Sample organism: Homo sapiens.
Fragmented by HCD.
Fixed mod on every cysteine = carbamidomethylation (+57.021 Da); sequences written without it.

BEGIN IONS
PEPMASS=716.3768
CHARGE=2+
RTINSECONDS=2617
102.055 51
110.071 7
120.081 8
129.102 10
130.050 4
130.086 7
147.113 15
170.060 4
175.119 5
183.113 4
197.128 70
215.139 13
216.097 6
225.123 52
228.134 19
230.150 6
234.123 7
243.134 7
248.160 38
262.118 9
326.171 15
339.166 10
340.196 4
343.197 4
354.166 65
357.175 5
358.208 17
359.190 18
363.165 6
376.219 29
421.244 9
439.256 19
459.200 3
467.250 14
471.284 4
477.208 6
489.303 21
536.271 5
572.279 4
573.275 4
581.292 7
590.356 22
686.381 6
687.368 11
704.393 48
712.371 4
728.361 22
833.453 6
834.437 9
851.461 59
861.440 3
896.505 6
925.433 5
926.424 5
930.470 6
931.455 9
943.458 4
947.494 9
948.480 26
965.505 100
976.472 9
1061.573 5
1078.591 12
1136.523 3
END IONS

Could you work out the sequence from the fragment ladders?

Precursor m/z 716.3768, charge 2+, neutral mass 1430.739 Da.

y-ion series, C-terminus onward, starting at 19.018 (water plus a proton):
y1 147.113: +128.095 = K
y2 248.160: +101.047 = T
y3 376.219: +128.059 = Q
y4 489.303: +113.084 = L/I
y5 590.356: +101.053 = T
y6 704.393: +114.037 = N
y7 851.461: +147.068 = F
y8 965.505: +114.044 = N
y9 1078.591: +113.086 = L/I
From the final y ion to the whole peptide (MH+): 353.16 = a stretch that the mass alone does not identify

b series, reading in from the N-terminus, initial value a proton (1.007):
b 225.123: +224.116 = a stretch that the mass alone does not identify
b 354.166: +129.043 = E
b 467.250: +113.084 = L/I
b 581.292: +114.042 = N
b 728.361: +147.069 = F
b 943.458: +215.097 = a gap, perhaps N + T, or Q + S

Sequence with mass gaps: (224.116 Da)ELNFNTLQTK. Leu and Ile weigh the same, so both are written L.

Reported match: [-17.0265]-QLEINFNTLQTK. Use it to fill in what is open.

224.116 Da is [-17.0265]-QL, whose residues add up to 224.116.
The peptide's calculated mass is 1430.741 Da.

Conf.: 0.99
Interpreted peaks: y1 147.113, y2 248.160, y3 376.219, y4 489.303, y5 590.356, y6 704.393, y7 851.461, y8 965.505, y9 1078.591, b2 225.123, b3 354.166, b4 467.250, b5 581.292, b6 728.361, b8 943.458, y1-H2O 129.102, y1-NH3 130.086, y2-H2O 230.150, y3-H2O 358.208, y3-NH3 359.190, y6-H2O 686.381, y6-NH3 687.368, y7-H2O 833.453, y7-NH3 834.437, y8-H2O 947.494, y8-NH3 948.480, b8-H2O 925.433, b8-NH3 926.424, a2 197.128, a3 326.171, a4 439.256, TL internal 215.139, NT internal 216.097, IN internal 228.134, NF-CO internal 234.123, LE internal 243.134, NF internal 262.118, EIN-H2O internal 339.166, TLQ internal 343.197, EIN internal 357.175, FNT internal 363.165, NFNT internal 477.208, imm E 102.055, imm F 120.081